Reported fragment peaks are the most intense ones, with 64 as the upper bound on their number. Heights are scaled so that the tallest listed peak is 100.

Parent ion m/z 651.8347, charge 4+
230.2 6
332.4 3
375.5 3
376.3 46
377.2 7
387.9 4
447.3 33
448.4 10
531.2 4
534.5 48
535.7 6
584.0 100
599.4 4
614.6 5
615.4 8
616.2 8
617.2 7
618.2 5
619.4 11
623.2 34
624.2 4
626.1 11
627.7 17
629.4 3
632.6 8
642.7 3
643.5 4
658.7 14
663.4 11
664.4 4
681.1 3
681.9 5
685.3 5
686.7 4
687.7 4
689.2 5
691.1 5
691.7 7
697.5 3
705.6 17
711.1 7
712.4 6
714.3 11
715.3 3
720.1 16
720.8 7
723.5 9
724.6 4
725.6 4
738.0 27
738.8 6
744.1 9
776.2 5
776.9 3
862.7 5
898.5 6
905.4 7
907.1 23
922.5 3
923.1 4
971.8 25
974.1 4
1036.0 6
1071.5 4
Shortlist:
* [TMT6plex]-SLS[Phospho]DPK[TMT6plex]PLS[Phospho]PTAEESAK[TMT6plex]	55%
* [TMT6plex]-S[Phospho]LSDPK[TMT6plex]PLS[Phospho]PTAEESAK[TMT6plex]	45%
The doubt is over which residue is modified.
Source protein: Protein bassoon (Bsn, O88737)
Residues: 2858-2874
Measured neutral mass: 2603.310 Da
Peak assignments (first sequence): 376.3: y1; 377.2: y1+i; 447.3: y2; 448.4: y2+i; 534.5: y3; 584.0: b6²⁺; 627.7: precursor-H3PO4⁴⁺; 663.4: y4; 664.4: y4+i; 712.4: b4; 720.1: y11²⁺; 723.5: b9-H3PO4²⁺; 907.1: b12²⁺; 922.5: b13-H3PO4²⁺; 971.8: b13²⁺; 1036.0: b14²⁺

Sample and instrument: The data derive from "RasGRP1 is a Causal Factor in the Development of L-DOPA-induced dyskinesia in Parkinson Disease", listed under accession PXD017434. Derived from Mus musculus. Sample conditions: material: striatum; treatment: L-DOPA; extract: phosphopeptide enrichment (Fe-NTA). Proteins were cut into peptides with trypsin. Note that the data were acquired on Orbitrap Fusion with CID fragmentation. MS2 resolution: low (0.5 m/z tolerance).